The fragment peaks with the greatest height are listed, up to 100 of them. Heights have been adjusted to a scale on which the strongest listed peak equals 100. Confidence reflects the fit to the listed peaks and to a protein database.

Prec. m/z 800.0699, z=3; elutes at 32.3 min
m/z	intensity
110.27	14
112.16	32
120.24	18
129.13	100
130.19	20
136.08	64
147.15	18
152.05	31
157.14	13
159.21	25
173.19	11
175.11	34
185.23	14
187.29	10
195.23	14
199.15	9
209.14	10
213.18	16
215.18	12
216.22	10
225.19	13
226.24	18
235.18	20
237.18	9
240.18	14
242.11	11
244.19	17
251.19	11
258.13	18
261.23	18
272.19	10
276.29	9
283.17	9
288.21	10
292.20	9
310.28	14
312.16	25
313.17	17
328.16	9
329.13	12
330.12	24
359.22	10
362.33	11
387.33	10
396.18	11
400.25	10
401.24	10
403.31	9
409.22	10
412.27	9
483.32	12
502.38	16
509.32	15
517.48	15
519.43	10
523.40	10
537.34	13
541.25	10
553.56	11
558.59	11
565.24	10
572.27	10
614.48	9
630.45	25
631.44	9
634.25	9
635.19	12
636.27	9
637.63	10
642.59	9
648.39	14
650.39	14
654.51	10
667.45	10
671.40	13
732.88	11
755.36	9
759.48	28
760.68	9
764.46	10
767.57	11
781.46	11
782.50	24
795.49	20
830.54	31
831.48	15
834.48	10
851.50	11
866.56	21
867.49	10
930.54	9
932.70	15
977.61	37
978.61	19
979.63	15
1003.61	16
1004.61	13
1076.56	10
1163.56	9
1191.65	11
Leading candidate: ALQSHLNSVSATWHAFGQTTNK (confidence 99%)
Mods: none
Elemental formula: C105H160N32O33
Precursor error: +2.2 ppm
Share of listed intensity explained: 27%
Observed mass: 2397.188 Da
Stretches of unproven order: A1-L2, Q3-S4, V9-W13, G17-T19
Identified fragments: 147.15 [y1]; 261.23 [y2]; 362.33 [y3]; 648.39 [y6]; 795.49 [y7]; 866.56 [y8]; 1003.61 [y9]; 185.23 [b2]; 400.25 [b4]; 537.34 [b5]; 650.39 [b6]; 764.46 [b7]; 851.50 [b8]; 129.13 [y1-H2O]; 244.19 [y2-NH3]; 834.48 [b8-NH3]; 1191.65 [b12-H2O]; 519.43 [b10²⁺ or b5-H2O]; 110.27 [imm(H)]; 120.24 [imm(F)]; 159.21 [imm(W)]; 867.49 [y8 iso1]; 1004.61 [y9 iso1]

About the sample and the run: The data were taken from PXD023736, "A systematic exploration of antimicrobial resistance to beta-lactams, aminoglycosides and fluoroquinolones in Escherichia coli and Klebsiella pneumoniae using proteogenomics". Material from Escherichia coli was analysed. Experimental condition: material: cell pellet; medium: Mueller-Hinton II broth; time: overnight culture. Protease used: trypsin. The instrument was Orbitrap Fusion Lumos, and the fragmentation method was HCD. MS2 resolution: low (0.5 m/z tolerance).